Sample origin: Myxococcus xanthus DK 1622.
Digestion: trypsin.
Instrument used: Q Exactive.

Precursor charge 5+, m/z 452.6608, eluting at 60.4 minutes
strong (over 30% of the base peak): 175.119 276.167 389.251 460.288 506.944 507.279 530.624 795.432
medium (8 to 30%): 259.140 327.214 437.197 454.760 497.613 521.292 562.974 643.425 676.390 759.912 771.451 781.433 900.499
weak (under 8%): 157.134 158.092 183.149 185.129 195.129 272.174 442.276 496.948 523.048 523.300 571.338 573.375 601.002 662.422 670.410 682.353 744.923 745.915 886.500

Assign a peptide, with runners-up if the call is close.
GLRPFVTHLDRPEAPLALTR
ID confidence: 99%
Other possibilities: none found

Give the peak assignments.
y1 +R (175.119), y2 +T (276.167), y3 +L (389.251), y3²⁺ (195.129), y4 +A (460.288), y5 +L (573.375), y12²⁺ (676.390), y13²⁺ +H (744.923), y13³⁺ (496.948), b3 +GLR (327.214), b5 +PF (571.338), b6 +V (670.410), b7 +T (771.451), b8²⁺ +H (454.760), b13²⁺ (759.912), b13³⁺ (506.944), b14²⁺ +A (795.432), b14³⁺ (530.624), b15³⁺ +P (562.974), b16²⁺ +L (900.499), y1-NH3 (158.092), y2-NH3 (259.140), y4-H2O (442.276), internal LA-CO (157.134), internal LA (185.129), b13³⁺+i (507.279)